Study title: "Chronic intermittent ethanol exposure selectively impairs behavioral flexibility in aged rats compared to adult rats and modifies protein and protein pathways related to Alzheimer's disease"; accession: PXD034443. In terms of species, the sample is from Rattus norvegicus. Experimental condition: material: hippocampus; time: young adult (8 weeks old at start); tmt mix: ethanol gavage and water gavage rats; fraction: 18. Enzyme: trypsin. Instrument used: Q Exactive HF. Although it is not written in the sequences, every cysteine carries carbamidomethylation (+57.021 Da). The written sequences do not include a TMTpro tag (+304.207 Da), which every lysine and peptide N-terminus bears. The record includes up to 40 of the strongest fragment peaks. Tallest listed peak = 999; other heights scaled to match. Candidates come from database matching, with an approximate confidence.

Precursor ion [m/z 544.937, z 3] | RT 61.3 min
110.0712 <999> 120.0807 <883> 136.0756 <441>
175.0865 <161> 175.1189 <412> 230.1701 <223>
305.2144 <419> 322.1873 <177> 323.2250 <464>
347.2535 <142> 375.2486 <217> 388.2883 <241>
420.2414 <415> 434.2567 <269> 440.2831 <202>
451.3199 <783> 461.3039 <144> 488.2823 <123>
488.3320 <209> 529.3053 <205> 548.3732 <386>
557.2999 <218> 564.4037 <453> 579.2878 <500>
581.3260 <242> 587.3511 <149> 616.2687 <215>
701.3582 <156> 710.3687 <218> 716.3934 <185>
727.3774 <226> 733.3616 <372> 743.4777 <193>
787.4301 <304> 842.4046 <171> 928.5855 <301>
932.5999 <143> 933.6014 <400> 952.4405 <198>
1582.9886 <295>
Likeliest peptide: DHSFDYLEFR (confident)
Formula: C69[13C]7H106N16[15N]2O22 | Explained intensity: 37% | Protein match: Electrogenic sodium bicarbonate cotransporter 1 (Slc4a4, Q9JI66) | Protein positions: 545-554
Labelled peaks:
110.07 → imm(H)
120.08 → imm(F)
136.08 → imm(Y)
175.12 → y1
305.21 → intact tag
322.19 → y2
420.24 → b1
529.31 → a2
557.30 → b2
727.38 → y5
842.40 → y6